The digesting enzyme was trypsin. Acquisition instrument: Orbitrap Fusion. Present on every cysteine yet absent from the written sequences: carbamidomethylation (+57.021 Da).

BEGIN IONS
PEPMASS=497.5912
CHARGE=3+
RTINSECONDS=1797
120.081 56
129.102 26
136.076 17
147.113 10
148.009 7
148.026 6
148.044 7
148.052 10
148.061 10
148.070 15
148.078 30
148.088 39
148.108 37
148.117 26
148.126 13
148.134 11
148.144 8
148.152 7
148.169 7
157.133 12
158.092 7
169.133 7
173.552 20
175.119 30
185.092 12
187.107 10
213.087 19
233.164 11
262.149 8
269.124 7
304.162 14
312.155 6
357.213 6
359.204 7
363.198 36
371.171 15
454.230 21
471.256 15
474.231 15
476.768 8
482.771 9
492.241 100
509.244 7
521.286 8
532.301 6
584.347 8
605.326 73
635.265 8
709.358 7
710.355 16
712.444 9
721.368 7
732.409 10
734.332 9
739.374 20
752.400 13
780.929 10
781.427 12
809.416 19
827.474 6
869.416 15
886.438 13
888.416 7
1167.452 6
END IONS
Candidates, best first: {"KLDNPNGFIETSR": "99%"}
Mass error: -0.5 ppm; Bonds covered: 9 of 12; Order not fixed by the main ion series: K1-D3, P5-N6
Annotated peaks: 175.119 = y_1; 262.149 = y_2; 363.198 = y_3; 492.241 = y_4; 605.326 = y_5; 752.400 = y_6; 809.416 = y_7; 357.213 = b_3; 471.256 = b_4; 739.374 = b_7; 886.438 = b_8; 158.092 = y_1-17; 474.231 = y_4-18; 454.230 = b_4-17; 721.368 = b_7-18; 869.416 = b_8-17; 269.124 = internal-PNG; 120.081 = F immonium